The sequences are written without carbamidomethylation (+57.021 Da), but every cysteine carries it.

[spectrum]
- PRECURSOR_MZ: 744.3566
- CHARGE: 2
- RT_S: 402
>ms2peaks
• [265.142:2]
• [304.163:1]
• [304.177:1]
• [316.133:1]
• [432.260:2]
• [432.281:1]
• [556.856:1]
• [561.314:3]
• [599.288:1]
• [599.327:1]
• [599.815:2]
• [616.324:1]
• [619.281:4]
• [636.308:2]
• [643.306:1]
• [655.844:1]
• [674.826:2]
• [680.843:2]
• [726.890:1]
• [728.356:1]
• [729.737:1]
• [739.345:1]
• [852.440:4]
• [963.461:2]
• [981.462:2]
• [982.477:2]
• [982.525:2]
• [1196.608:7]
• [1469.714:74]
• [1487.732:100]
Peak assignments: y2 304.163, y3 432.260, y4 561.314, y6 852.440, y7 981.462, y9 1196.608, b5 636.308, y7-18 963.461, b5-17 619.281, p 1487.732
Proposed sequence: QYSKEYQEKER
Probability: 0.90
Modified residues: none | Molecular formula: C64H98N18O23 | Monoisotopic mass: 1486.7052 Da | Mass error: -4.4 ppm | Share of listed intensity explained: 56% | Backbone bonds with an ion: 6 of 10 | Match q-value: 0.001 | Protein match: Large ribosomal subunit protein uL30w (RPL7D, Q9LHP1) | Measured neutral mass: 1486.699 Da

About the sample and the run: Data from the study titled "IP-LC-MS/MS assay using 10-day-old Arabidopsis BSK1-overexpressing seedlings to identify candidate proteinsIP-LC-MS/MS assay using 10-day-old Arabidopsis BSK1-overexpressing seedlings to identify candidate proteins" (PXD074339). The sample material stems from Arabidopsis thaliana. Conditions of this sample: material: seedlings; time: 10 days; extract: anti-GFP immunoprecipitation. The proteins had been digested by trypsin. Instrument = timsTOF Pro; fragmentation = CID.